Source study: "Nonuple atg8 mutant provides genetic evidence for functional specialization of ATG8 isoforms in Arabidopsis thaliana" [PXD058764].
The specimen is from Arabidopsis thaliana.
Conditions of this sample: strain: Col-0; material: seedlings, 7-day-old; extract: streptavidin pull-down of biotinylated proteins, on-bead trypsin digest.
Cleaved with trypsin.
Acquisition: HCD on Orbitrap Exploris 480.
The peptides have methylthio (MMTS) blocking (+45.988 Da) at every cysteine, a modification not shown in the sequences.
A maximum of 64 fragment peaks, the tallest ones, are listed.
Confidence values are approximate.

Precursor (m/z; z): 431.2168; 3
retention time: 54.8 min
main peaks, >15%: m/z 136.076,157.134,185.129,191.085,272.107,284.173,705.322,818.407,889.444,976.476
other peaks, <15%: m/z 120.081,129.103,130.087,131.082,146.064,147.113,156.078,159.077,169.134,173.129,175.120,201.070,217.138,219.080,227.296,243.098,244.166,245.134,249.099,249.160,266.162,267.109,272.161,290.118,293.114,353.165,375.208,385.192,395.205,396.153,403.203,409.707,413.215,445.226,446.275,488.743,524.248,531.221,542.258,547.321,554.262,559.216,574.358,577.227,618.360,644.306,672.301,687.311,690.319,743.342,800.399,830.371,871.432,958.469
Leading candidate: ALMSAIYEEHK
Assignment confidence: 70%
Other contenders: AIMSAIYEEHK, probability 25%
Measured neutral mass: 1290.629 Da
Annotated peaks for the first candidate: 129.103: y(1)-H2O, 130.087: y(1)-NH3, 131.082: int SA-CO, 136.076: imm(Y), 147.113: y(1), 157.134: a(2), 159.077: int SA, 185.129: b(2), 191.085: int MS-CO, 201.070: int MS-H2O, 217.138: int LM-CO, 219.080: int MS, 245.134: int LM, 249.099: int EH-H2O, 266.162: y(2)-H2O, 267.109: int EH, 272.107: int MSA-H2O, 272.161: int SAI, 284.173: y(2), 290.118: int MSA, 293.114: int YE, 353.165: y(5) 2+, 375.208: a(4), 385.192: b(4)-H2O, 395.205: y(3)-H2O, 396.153: int EEH, 403.203: b(4), 409.707: y(6) 2+, 413.215: y(3), 445.226: y(7) 2+, 488.743: y(8) 2+, 524.248: y(4)-H2O, 542.258: y(4), 554.262: y(9) 2+, 559.216: int YEEH, 687.311: y(5)-H2O, 705.322: y(5), 800.399: y(6)-H2O, 818.407: y(6), 871.432: y(7)-H2O, 889.444: y(7), 958.469: y(8)-H2O, 976.476: y(8)